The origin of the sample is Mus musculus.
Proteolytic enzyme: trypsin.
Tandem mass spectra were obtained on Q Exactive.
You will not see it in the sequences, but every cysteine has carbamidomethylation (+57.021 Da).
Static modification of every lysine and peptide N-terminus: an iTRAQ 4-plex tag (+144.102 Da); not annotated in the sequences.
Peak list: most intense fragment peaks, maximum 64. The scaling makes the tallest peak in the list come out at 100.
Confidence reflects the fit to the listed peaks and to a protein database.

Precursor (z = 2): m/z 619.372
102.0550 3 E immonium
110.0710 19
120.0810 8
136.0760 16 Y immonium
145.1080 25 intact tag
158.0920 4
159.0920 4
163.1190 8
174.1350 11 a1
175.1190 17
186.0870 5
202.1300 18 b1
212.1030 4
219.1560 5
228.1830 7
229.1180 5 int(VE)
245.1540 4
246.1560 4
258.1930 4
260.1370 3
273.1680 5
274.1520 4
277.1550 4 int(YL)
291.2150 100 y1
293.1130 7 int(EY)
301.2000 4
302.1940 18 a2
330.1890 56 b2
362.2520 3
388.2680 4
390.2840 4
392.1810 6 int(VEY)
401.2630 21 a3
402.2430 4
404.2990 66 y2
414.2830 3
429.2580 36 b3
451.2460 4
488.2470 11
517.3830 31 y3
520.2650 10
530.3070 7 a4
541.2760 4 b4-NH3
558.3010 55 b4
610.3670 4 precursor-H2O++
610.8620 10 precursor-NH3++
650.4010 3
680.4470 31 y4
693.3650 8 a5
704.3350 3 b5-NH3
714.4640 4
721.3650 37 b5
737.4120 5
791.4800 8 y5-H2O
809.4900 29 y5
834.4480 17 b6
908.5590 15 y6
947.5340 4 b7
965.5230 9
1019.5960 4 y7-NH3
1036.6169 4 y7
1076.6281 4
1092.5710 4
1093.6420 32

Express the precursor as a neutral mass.
Neutral mass = 2 × (m/z − 1.00728) = 1236.729 Da.

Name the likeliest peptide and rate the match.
{"GQVEYLLK": "99%"}

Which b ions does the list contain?
b1, b2, b3, b4, b5, b6 and b7.